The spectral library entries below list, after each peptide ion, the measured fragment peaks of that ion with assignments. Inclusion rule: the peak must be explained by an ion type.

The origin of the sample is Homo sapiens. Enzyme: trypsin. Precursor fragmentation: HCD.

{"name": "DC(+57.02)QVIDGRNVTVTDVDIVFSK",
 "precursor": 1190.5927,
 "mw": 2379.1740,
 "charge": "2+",
 "peak_list": {"101.071": [8, "immonium Q"], "120.081": [10, "immonium F"], "129.102": [25, "y1-H2O"], "130.086": [10, "y1-NH3"], "147.113": [24, "y1"], "216.134": [11, "y2-H2O"], "234.144": [60, "y2"], "276.064": [10, "b2"], "328.186": [8, "int(VID)"], "381.213": [100, "y3"], "404.123": [29, "b3"], "431.177": [38, "int(TDVD)"], "480.281": [58, "y4"], "503.191": [39, "b4"], "593.365": [46, "y5"], "616.272": [13, "b5"], "620.790": [13, "b11-H2O²⁺"], "629.793": [9, "b11²⁺"], "670.323": [20, "b12-H2O²⁺"], "679.328": [13, "b12²⁺"], "708.392": [23, "y6"], "720.846": [8, "b13-H2O²⁺"], "729.851": [16, "b13²⁺"], "731.299": [9, "b6"], "778.361": [9, "b14-H2O²⁺"], "787.366": [23, "b14²⁺"], "807.458": [28, "y7"], "825.444": [60, "y15²⁺"], "836.898": [16, "b15²⁺"], "885.410": [8, "b16-H2O²⁺"], "894.411": [37, "b16²⁺"], "922.484": [9, "y8"], "944.424": [8, "b8"], "950.958": [15, "b17²⁺"], "1023.535": [19, "y9"], "1133.078": [42, "y20²⁺"], "1157.537": [35, "b10"], "1181.590": [34, "prec-H2O²⁺"], "1223.653": [9, "y11"], "1258.579": [22, "b11"], "1357.652": [59, "b12"], "1458.694": [15, "b13"], "1573.723": [37, "b14"], "1649.882": [14, "y15"], "1672.801": [16, "b15"], "1787.822": [54, "b16"], "1900.911": [24, "b17"], "1999.982": [32, "b18"], "2147.047": [14, "b19"]}}
Match probability: 0.99

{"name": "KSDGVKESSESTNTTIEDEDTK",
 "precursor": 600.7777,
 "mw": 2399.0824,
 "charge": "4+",
 "peak_list": {"102.055": [17, "immonium E"], "129.102": [77, "y1-H2O"], "130.086": [11, "y1-NH3"], "147.113": [29, "y1"], "187.144": [18, "int(TI-CO)"], "198.088": [12, "int(TN-H2O)"], "199.071": [9, "int(ES-H2O)"], "215.139": [10, "int(TI)"], "216.098": [10, "int(TN)"], "216.133": [12, "b2"], "217.082": [8, "int(ES)"], "230.150": [7, "y2-H2O"], "245.077": [8, "int(ED)"], "248.160": [46, "y2"], "331.160": [21, "b3"], "363.188": [12, "y3"], "466.706": [33, "y8-H2O²⁺"], "487.252": [14, "b5"], "492.230": [13, "y4"], "524.254": [10, "b10²⁺"], "607.254": [36, "y5"], "609.288": [22, "b12-H2O²⁺"], "618.292": [9, "b12²⁺"], "666.806": [8, "b13-NH3²⁺"], "675.314": [25, "b13²⁺"], "716.828": [27, "b14-H2O²⁺"], "718.289": [18, "y6-H2O"], "736.298": [100, "y6"], "767.355": [20, "b15-H2O²⁺"], "849.382": [81, "y7"], "932.408": [9, "y8-H2O"], "950.428": [18, "y8"], "1051.472": [7, "y9"]}}
Match probability: 0.99

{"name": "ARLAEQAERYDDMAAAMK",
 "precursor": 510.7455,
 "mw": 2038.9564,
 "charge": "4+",
 "peak_list": {"101.071": [6, "immonium Q"], "102.055": [5, "immonium E"], "104.053": [25, "immonium M"], "115.087": [4, "int(AA-CO)"], "129.102": [18, "y1-H2O"], "130.086": [14, "y1-NH3"], "136.076": [3, "immonium Y"], "143.081": [4, "int(AA)"], "147.112": [29, "y1"], "211.118": [7, "b2-NH3"], "214.118": [7, "int(AAA)"], "228.146": [6, "b2"], "260.142": [2, "y2-H2O"], "271.157": [4, "b5²⁺"], "278.152": [19, "y2"], "341.229": [7, "b3"], "349.189": [16, "y3"], "384.270": [6, "a4"], "412.266": [18, "b4"], "420.226": [27, "y4"], "491.263": [26, "y5"], "513.311": [3, "a5"], "541.308": [22, "b5"], "622.305": [4, "y6"], "650.785": [8, "y11²⁺"], "652.322": [8, "b11²⁺"], "669.368": [6, "b6"], "686.302": [22, "y12²⁺"], "700.832": [8, "b12-H2O²⁺"], "701.322": [18, "b12-NH3²⁺"], "709.835": [100, "b12²⁺"], "741.822": [4, "y13-NH3²⁺"], "766.843": [4, "b13-NH3²⁺"], "775.354": [15, "b13²⁺"], "810.873": [4, "b14²⁺"]}}
Match probability: 0.99